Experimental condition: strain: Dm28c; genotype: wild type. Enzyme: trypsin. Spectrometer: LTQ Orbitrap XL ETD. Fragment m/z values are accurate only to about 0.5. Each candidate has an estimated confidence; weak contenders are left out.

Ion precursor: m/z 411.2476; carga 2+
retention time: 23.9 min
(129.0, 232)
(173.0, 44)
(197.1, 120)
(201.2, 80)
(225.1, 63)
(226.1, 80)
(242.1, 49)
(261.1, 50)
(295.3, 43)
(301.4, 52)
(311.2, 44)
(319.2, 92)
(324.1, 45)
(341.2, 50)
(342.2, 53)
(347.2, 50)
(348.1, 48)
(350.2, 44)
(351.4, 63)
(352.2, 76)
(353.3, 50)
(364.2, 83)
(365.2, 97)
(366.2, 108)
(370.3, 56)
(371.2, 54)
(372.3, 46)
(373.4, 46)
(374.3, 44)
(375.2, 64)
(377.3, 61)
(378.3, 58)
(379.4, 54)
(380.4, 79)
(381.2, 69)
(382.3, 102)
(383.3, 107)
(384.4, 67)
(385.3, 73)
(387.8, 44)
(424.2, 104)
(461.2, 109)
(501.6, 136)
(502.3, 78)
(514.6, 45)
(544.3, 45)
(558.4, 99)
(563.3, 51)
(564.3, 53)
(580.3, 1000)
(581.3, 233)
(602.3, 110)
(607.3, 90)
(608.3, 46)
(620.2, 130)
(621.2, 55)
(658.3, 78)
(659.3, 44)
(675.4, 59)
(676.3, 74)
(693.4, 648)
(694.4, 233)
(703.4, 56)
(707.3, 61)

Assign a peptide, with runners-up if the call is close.
KIGVYNK, 0.98

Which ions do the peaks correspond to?
ion	m/z
y5	580.3
y6	693.4
y6+i	694.4
y5+i	581.3
y1-H2O	129.0
y3	424.2
b4-H2O	380.4
b6-NH3	658.3
y6-NH3	676.3
b2-NH3	225.1
y5-NH3	563.3
y2	261.1
b2	242.1
b5-NH3	544.3
b6-NH3+i	659.3

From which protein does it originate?
malate dehydrogenase (C3747_2g261, A0A2V2XLH9), residues 143 to 149; the same sequence is also encoded elsewhere (other genes: 3).

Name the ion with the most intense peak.
Identity of m/z 580.3: y5 - the last 5 residues (GVYNK), charge 1+.